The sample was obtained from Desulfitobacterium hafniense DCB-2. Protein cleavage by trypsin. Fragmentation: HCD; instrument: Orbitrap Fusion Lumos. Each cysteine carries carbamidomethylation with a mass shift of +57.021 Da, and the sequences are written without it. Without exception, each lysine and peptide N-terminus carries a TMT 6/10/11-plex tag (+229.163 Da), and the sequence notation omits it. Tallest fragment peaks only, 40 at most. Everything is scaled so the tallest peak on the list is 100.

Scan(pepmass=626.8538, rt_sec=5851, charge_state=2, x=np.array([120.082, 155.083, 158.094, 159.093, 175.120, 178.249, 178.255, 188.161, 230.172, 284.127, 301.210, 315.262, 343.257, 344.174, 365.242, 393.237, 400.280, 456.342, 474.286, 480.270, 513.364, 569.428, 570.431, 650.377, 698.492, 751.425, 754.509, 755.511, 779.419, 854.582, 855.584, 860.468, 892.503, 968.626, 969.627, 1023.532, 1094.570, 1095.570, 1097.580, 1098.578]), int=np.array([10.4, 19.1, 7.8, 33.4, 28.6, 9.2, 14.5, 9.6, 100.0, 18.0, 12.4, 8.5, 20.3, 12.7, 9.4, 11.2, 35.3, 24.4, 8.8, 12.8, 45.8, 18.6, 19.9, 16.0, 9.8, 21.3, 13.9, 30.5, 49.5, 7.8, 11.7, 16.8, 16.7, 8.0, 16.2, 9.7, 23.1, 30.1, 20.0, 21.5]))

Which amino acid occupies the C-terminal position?
Arginine, i.e. R.

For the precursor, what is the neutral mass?
Result 1251.693 Da; calc: (m/z − 1.00728) × 2.

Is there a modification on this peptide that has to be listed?
None to report.

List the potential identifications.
{"YSLGELWR": 0.99}

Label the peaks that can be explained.
158.094 y(1)-NH3+, 159.093 Imm-W, 175.120 y(1)+, 230.172 whole tag, 344.174 y(2)-NH3+, 365.242 a(1)+, 393.237 b(1)+, 474.286 y(3)+, 480.270 b(2)+, 650.377 b(4)+, 751.425 a(5)+, 779.419 b(5)+, 860.468 y(7)+, 892.503 b(6)+

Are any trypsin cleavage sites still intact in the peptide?
No missed sites.

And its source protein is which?
SMC domain protein (Dhaf_0103, B8FY67), residues 379 to 386.

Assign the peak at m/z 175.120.
Ion y(1)+ is the peak at m/z 175.120: the last residue (R), charge 1+.

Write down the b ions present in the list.
b1, b2, b4, b5 and b6.